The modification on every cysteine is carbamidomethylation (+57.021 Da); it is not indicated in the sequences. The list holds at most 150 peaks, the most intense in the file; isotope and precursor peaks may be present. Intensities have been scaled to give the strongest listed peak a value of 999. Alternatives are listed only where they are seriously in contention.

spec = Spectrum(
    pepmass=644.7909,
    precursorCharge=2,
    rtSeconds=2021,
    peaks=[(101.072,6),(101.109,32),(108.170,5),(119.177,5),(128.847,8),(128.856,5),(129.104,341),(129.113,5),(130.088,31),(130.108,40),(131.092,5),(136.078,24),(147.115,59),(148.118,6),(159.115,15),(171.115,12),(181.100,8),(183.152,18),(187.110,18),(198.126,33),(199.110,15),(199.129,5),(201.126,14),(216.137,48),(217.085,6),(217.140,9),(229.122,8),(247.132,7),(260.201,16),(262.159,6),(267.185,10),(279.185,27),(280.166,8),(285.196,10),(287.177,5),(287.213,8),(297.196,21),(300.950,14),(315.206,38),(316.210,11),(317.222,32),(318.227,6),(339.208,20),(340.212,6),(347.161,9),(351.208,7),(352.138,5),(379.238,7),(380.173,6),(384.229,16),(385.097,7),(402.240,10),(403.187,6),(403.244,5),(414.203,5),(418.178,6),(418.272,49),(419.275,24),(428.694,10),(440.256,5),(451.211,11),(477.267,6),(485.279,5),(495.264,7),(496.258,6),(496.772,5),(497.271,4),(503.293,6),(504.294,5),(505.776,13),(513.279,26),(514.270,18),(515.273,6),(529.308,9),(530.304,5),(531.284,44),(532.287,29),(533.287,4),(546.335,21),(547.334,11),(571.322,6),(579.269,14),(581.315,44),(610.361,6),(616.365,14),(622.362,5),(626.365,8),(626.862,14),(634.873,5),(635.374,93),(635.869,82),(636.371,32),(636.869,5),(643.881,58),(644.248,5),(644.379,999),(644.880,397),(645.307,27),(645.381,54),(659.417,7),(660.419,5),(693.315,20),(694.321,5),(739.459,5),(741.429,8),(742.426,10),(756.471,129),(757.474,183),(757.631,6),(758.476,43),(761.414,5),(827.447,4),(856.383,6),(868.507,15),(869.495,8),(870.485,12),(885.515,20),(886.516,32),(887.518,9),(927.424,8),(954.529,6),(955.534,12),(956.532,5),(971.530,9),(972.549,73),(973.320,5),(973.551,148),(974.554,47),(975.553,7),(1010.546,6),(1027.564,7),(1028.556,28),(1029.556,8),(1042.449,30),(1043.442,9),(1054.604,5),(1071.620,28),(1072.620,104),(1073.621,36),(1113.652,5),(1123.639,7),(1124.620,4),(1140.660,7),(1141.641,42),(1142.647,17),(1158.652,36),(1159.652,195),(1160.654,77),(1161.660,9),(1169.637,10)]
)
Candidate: HGGGAAQNYADID (0.75) / something else (0.25)
Precursor neutral mass: 1287.567 Da
Labelled peaks: [(247.132, "y2 +ID"), (380.173, "b5"), (451.211, "b6 +A"), (579.269, "b7 +Q"), (693.315, "b8 +N"), (347.161, "b8²⁺"), (856.383, "b9 +Y"), (428.694, "b9²⁺"), (927.424, "b10 +A"), (1042.449, "b11 +D"), (229.122, "y2-H2O"), (101.072, "Q immonium"), (136.078, "Y immonium"), (694.321, "b8 M+1")]

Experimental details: The digestion used trypsin. Instrument: Q Exactive HF-X, HCD.